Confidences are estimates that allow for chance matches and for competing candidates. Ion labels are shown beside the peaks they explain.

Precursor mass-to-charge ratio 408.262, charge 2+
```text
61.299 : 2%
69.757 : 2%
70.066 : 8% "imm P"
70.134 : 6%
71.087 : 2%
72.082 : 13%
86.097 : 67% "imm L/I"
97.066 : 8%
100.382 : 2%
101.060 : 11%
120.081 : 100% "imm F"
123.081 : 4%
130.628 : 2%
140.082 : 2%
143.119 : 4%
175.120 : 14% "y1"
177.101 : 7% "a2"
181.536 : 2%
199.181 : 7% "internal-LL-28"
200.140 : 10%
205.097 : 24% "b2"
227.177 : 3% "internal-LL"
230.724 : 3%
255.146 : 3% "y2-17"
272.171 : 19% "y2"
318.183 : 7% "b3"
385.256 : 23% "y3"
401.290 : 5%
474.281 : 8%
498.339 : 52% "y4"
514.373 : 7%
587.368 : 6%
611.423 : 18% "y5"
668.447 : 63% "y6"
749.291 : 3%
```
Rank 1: FGLLLPR [0.99]
Modifications: none
Elemental formula: C40H66N10O8
Theoretical neutral mass: 814.5065 Da
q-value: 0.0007
Source protein: Cyclic di-GMP phosphodiesterase PA2567 (PA2567, Q9I0R8)
Protein's organism: Pseudomonas aeruginosa
Measured neutral mass: 814.509 Da

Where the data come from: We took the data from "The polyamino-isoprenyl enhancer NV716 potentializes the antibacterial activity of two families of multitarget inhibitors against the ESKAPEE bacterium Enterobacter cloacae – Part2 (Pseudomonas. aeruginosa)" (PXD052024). The specimen is from Pseudomonas aeruginosa BWHPSA046. Sample conditions: strain: PAO1; material: total cell lysate; extract: streptavidin enrichment of desthiobiotin-clicked proteins. Proteins were subjected to digestion with trypsin. The measurements were made on Q Exactive Plus. Fragment m/z values are singly charged equivalents where a charge could be assigned, and as recorded otherwise.